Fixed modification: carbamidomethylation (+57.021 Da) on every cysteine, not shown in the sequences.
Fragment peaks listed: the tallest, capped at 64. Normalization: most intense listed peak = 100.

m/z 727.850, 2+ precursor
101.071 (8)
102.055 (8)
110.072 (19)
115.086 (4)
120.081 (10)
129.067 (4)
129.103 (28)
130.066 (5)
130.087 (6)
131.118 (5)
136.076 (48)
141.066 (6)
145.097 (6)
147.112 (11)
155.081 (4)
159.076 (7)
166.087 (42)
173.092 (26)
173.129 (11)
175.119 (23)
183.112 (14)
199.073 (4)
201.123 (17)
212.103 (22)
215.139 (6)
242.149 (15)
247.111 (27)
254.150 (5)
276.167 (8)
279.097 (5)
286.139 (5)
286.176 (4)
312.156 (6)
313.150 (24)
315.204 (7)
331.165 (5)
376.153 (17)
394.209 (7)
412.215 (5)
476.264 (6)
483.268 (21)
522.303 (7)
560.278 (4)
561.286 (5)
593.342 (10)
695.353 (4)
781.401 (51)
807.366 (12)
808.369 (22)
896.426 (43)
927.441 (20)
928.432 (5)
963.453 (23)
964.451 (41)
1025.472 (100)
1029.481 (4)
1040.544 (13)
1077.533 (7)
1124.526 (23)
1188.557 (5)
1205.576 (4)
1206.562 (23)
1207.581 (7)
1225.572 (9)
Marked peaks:
ion	m/z
y1 +R	175.12
y2 +T	276.17
y4 +FV	522.30
y5 +A	593.34
y7 +GM	781.40
y8 +D	896.43
y9 +E	1025.47
y10 +V	1124.53
y11 +T	1225.57
b2 +GT	159.08
b4 +AT	331.17
y11-H2O	1207.58
b2-H2O	141.07
b3-H2O	212.10
b4-H2O	313.15
b5-H2O	412.22
immonium E	102.06
immonium F	120.08
Possible identities:
1) GTATVEDGMAFVTR (confidence 0.99)
Theoretical neutral mass: 1453.6871 Da; Intensity explained: 39%; Backbone bonds with an ion: 10 of 13; From protein: FACT complex subunit (Tb03.5L5.860, Q580R3); Protein positions: 351-364; Protein's organism: Trypanosoma brucei; Precursor neutral mass: 1453.685 Da

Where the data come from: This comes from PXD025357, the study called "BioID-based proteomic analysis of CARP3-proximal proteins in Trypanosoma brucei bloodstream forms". Organism: Trypanosoma brucei. Sample details: material: cells; time: bloodstream form. For digestion, trypsin was used. Instrument used: Q Exactive. Where isotope peaks gave a fragment's charge, it was converted to its singly charged m/z.